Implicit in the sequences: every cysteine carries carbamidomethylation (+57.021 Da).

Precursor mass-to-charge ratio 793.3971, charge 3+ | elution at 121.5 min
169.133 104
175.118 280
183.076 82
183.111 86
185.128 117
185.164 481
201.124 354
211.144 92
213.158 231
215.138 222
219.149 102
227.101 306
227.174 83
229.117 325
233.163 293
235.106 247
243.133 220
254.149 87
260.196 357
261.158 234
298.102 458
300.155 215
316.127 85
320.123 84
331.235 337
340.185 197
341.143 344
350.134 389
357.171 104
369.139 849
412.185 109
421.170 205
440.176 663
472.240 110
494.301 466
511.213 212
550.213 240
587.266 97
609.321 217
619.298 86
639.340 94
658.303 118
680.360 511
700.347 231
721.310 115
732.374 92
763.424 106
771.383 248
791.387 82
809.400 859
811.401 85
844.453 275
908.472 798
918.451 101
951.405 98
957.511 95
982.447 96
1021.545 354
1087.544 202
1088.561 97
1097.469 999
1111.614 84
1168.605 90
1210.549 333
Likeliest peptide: [-17.0265]-QADAAADDKIDLFLVEADYALK
Confidence in the match: confident
PTMs: cyclisation to pyroglutamate on the N-terminus; Precursor mass error: +0.2 ppm; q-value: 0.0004; Stretches of unproven order: Q1-A2, D7-I10, L21-K22
Ions assigned: y2 at 260.20, y3 at 331.24, y4 at 494.30, y5 at 609.32, y6 at 680.36, y7 at 809.40, y8 at 908.47, y9 at 1021.55, b2 at 183.08, b3 at 298.10, b4 at 369.14, b5 at 440.18, b6 at 511.21, b10 at 982.45, b11 at 1097.47, b12 at 1210.55, y7-H2O at 791.39, a4 at 341.14, internal AL at 185.13, internal LV-CO at 185.16, internal ID-CO at 201.12, internal LV at 213.16, internal ID at 229.12, internal LF-CO at 233.16, internal YA at 235.11, internal LF at 261.16, internal VEA at 300.16, internal ADY at 350.13, internal ADYA at 421.17, internal DDKI at 472.24

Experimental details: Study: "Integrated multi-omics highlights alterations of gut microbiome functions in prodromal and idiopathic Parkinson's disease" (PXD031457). Sample conditions: organism: human gut metagenome; material: feces. The digesting enzyme was trypsin. Data were collected on Q Exactive HF.